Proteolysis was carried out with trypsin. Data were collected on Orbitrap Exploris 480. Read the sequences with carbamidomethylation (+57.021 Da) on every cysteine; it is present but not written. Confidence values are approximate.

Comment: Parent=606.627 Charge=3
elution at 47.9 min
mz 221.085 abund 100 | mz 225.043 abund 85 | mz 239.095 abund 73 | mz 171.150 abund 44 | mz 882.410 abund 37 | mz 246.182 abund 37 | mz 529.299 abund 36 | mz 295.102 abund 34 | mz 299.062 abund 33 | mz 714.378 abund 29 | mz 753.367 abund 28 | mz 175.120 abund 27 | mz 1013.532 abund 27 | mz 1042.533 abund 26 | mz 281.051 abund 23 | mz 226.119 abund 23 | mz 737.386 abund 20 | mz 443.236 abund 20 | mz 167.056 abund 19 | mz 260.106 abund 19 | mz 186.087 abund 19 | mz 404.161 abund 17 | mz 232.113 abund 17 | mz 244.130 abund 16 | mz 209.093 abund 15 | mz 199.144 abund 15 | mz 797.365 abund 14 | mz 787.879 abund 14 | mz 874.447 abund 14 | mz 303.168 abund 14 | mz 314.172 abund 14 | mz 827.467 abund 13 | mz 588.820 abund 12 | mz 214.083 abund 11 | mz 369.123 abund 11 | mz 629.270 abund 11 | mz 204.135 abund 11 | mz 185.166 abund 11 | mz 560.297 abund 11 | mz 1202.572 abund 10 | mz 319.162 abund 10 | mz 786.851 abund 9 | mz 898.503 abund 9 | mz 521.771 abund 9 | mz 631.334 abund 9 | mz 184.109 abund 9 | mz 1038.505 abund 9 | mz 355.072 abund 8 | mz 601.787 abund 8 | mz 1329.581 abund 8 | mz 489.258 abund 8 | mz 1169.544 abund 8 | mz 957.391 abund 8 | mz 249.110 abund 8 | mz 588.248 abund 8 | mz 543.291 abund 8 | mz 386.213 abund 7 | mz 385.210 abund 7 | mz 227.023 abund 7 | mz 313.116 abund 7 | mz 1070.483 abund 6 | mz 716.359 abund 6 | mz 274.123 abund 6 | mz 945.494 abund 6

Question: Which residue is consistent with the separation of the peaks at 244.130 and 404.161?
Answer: They sit 160.031 apart, and that matches cysteine (C) with carbamidomethylation (residue mass 160.031).

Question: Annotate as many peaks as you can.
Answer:
y2: 246.182
y7: 737.386
y8: 874.447
y10: 1042.533
y10++: 521.771
y11: 1202.572
y11++: 601.787
y14++: 787.879
b2: 244.130
b3: 404.161
b14++: 786.851
b2-H2O: 226.119

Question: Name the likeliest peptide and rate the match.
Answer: DKCVICPAHGTAFDVK (99%)
Likely interfering peptide: SSGVEFYGPNR (2+, m/z 606.79): y1 175.120, y3 386.213, y4 443.236, y6 753.367, y7 882.410, y9 1038.505